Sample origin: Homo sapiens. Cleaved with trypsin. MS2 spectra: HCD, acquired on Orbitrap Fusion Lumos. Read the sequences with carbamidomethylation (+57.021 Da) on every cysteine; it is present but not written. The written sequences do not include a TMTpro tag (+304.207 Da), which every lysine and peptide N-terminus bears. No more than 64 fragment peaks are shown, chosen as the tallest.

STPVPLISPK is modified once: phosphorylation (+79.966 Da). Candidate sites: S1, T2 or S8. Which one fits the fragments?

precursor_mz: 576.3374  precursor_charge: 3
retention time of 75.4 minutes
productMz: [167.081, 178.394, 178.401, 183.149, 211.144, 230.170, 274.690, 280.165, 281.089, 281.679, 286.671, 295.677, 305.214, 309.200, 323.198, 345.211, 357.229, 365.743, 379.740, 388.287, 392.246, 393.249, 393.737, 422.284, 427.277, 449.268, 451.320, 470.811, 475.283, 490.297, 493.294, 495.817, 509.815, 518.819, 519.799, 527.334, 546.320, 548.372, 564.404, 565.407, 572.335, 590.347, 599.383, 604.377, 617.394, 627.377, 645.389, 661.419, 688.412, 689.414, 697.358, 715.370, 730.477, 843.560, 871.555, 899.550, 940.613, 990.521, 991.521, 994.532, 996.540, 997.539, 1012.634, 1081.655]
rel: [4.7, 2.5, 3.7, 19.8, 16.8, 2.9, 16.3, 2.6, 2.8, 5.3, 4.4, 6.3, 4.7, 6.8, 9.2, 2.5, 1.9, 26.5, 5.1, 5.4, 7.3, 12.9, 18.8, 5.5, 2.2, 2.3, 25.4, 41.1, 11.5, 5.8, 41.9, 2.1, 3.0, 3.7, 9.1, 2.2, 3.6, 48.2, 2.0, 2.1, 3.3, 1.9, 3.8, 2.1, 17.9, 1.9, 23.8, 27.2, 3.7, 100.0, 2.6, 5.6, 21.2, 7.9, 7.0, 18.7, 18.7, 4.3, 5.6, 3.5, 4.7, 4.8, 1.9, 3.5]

The site that agrees with b2 at 493.294, b4 at 689.414 and b6 at 899.550 is S8 and not T2. S8 accounts for b2 at 493.294, b4 at 689.414 and b6 at 899.550, which S1 cannot do. The modified residue is S8: STPVPLIS[Phospho]PK.

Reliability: confident
Ions assigned:
* 451.320 = y1
* 548.372 = y2
* 274.690 = y2^2
* 715.370 = y3
* 519.799 = y6^2
* 392.246 = b1
* 493.294 = b2
* 590.347 = b3
* 689.414 = b4
* 899.550 = b6
* 1012.634 = b7
* 617.394 = y3-98
* 697.358 = y3-18
* 309.200 = y3-98^2
* 730.477 = y4-98
* 365.743 = y4-98^2
* 843.560 = y5-98
* 422.284 = y5-98^2
* 940.613 = y6-98
* 470.811 = y6-98^2
* 475.283 = b2-18
* 572.335 = b3-18
* 1081.655 = b8-98
* 661.419 = a4
* 871.555 = a6
* 183.149 = internal-PL-28
* 211.144 = internal-PL
* 281.089 = internal-IS[Phospho]
* 305.214 = tag ion